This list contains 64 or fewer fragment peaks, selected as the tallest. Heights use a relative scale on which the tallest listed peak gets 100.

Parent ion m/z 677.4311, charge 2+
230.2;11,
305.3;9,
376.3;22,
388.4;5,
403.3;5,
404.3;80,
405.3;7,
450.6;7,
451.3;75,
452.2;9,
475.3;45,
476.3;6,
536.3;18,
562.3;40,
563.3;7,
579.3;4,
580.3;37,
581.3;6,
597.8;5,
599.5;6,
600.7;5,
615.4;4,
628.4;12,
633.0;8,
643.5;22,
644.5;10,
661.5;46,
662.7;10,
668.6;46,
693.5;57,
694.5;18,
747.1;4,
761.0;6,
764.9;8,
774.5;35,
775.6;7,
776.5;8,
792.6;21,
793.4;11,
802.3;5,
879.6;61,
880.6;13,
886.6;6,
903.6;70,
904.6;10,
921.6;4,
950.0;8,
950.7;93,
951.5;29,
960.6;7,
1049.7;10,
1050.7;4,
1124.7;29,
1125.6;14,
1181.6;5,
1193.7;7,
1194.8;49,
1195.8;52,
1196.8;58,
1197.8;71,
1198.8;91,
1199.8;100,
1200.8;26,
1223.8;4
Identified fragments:
451.3  y1 +K[TMTpro]
580.3  y2 +E
693.5  y3 +L
792.6  y4 +V
879.6  y5 +S
950.7  y6 +A
404.3  b1 +[TMTpro]-V
475.3  b2 +A
562.3  b3 +S
661.5  b4 +V
774.5  b5 +L
903.6  b6 +E
643.5  b4-18
886.6  b6-17
376.3  a1
668.6  prec-18(2+)
405.3  b1+i
452.2  y1+i
476.3  b2+i
581.3  y2+i
644.5  b4-18+i
662.7  b4+i
694.5  y3+i
793.4  y4+i
880.6  y5+i
904.6  b6+i
951.5  y6+i
Candidate: [TMTpro]-VASVLEK[TMTpro]
Est. probability: 99%
Could also be: none found
Mods: a TMTpro tag on the N-terminus and a TMTpro tag on K7
Chemical formula: C49[13C]14H110N10[15N]4O17
Calculated mass: 1352.8524 Da
Backbone bonds with an ion: 6 of 6
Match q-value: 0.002
Protein: SH3 domain-binding protein 4 (SH3BP4, Q9P0V3)
Position in protein: 798-804
Measured neutral mass: 1352.848 Da

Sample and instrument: The sample under study is from Homo sapiens. Sample conditions: strain: HEK293A; material: cells; extract: streptavidin pulldown of biotinylated proteins; multiplexed conditions: Galphaq(Q209L)-TurboID, Galphaq(wild type)-TurboID, TurboID-CaaX control. Peptides were produced with trypsin as the protease. The instrument was Orbitrap Fusion, and the fragmentation method was CID. Expect fragment mass errors of up to 0.5 m/z.